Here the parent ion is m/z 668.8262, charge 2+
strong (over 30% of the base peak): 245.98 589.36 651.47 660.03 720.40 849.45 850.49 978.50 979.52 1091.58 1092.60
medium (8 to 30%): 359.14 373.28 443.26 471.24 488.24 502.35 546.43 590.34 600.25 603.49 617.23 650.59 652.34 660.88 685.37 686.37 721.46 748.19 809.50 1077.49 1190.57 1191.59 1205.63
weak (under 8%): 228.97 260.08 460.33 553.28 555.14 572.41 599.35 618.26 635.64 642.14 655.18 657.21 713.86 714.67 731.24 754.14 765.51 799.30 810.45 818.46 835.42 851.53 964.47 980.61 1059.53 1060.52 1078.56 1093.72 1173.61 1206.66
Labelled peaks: 228.97 = b2-NH3 | 245.98 = b2 | 260.08 = y2 | 359.14 = b3 | 373.28 = y3 | 460.33 = a4 | 471.24 = b4-NH3 | 488.24 = b4 | 502.35 = y4 | 546.43 = y9++ | 572.41 = y5-NH3 | 589.36 = y5 | 590.34 = y5 13C | 599.35 = b5-H2O | 600.25 = b5-NH3 | 603.49 = y10++ | 617.23 = b5 | 618.26 = b5 13C | 660.03 = parent-H2O++ | 720.40 = y6 | 721.46 = y6 13C | 731.24 = b6-NH3 | 748.19 = b6 | 818.46 = b7-NH3 | 835.42 = b7 | 849.45 = y7 | 850.49 = y7 13C | 964.47 = b8 | 978.50 = y8 | 979.52 = y8 13C | 1059.53 = b9-H2O | 1077.49 = b9 | 1078.56 = b9 13C | 1091.58 = y9 | 1092.60 = y9 13C | 1173.61 = b10-NH3 | 1190.57 = b10 | 1191.59 = b10 13C | 1205.63 = y10 | 1206.66 = y10 13C
Likeliest peptide: MNLEEMSEILK (firm)
Monoisotopic mass: 1335.6414 Da
Error: -2.7 ppm
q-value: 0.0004
Observed mass: 1335.638 Da
Order not fixed by the main ion series: none

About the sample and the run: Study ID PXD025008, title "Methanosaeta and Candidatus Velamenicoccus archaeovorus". Recorded for this sample: run type: fraction series; organism: Methanosaeta and Candidatus Velamenicoccus archaeovorus (enrichment culture); material: cells; medium: methanogenic medium with limonene as carbon source; fraction: gel slice 10. The sample was digested using trypsin. For these measurements the instrument was LTQ Orbitrap Velos and fragmentation was done by CID. Fragments were measured at unit resolution, so match them within 0.5 m/z.